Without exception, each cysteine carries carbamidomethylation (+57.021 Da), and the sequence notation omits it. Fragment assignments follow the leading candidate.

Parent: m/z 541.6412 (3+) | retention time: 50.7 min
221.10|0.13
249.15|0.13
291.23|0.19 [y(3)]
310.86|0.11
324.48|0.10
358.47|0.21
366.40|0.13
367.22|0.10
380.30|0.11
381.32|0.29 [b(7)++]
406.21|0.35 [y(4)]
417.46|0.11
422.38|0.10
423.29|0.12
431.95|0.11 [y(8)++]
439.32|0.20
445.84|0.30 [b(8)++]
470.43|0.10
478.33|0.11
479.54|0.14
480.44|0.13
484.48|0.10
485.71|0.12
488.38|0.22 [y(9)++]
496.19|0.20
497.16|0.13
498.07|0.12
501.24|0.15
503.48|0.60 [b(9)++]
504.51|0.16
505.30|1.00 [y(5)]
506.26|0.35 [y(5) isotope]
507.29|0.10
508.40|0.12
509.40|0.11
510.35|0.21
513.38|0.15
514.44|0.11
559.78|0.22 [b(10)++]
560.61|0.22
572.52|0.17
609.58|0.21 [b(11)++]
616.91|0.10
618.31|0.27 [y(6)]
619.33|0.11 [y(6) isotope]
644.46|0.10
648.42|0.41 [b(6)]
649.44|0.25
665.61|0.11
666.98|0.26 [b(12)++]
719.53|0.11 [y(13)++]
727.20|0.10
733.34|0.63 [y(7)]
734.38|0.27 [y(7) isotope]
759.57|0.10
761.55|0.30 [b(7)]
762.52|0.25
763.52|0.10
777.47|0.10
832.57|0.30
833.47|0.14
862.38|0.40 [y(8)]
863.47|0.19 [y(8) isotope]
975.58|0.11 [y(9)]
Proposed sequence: GKHVLILEDIVDSGK
Match probability: 0.99
Residues the ladder does not order: G1-K2, H3-I6, S13-K15

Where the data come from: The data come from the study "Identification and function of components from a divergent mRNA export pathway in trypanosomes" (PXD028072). The origin of the sample is Trypanosoma cruzi Dm28c. Sample details: strain: Dm28c; treatment: pull-down bait TcSub2. Protein digestion was performed with trypsin. Measurements were performed with LTQ Orbitrap XL ETD as the instrument. The fragment scans are low resolution (about ±0.5 m/z).